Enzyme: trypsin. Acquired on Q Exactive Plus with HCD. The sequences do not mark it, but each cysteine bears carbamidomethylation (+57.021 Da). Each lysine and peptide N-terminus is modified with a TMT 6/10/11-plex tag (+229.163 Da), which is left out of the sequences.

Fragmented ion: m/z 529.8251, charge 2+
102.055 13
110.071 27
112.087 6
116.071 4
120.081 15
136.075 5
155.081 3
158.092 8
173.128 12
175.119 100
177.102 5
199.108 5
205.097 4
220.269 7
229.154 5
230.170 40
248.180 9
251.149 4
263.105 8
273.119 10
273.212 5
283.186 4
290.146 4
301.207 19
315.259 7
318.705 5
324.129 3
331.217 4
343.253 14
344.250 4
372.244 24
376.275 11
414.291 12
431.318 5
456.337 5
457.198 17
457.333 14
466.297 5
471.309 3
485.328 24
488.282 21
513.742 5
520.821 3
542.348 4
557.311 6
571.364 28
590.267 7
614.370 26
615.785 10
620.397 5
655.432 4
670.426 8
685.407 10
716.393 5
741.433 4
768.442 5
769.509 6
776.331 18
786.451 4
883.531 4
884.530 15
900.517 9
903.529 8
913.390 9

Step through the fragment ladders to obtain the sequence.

From precursor m/z 529.8251 and charge 2+, the neutral mass comes to 1057.636 Da.

Starting from water plus a proton (19.018), the y series reads from the C-terminus:
y1 175.119: +156.101 = R
y2 290.146: +115.027 = D
y4 488.282: +198.136 = tentatively V + V
y6 716.393: +228.111 = possibly D + L/I, or E + V, or M + P
MH+ - last y ion: 342.25 = L/I with the terminal +229.16

Reading from the N-terminal end, the b series starts at a proton (1.007):
b1 343.253: +342.246 = L/I with the terminal +229.16
b2 456.337: +113.084 = L/I
b3 571.364: +115.027 = D
b4 670.426: +99.062 = V
b6 884.530: +214.104 = possibly D + V
MH+ - H2O - last b ion: 156.10 = R

Joining the ladders at b 670.426 and y 290.146: 99.08 = V

matched_peptide = LLDVVDR; calculated_mass = 1057.633 Da. Telling L from I takes more than these masses.

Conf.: very high, 99%
Identified fragments:
175.119,y(1)
290.146,y(2)
488.282,y(4)
716.393,y(6)
343.253,b(1)
456.337,b(2)
571.364,b(3)
670.426,b(4)
884.530,b(6)
158.092,y(1)-NH3
273.119,y(2)-NH3
315.259,a(1)
520.821,prec-H2O²⁺
112.087,imm(R-NH3)
230.170,intact tag
Likely interfering peptide: AALEATVGFLHGEHYDR/4 at m/z 529.53, with b(2) 372.244, b(3) 485.328, y(4) 590.267, b(4) 614.370, b(5) 685.407, y(6) 776.331, b(6) 786.451, y(7) 913.390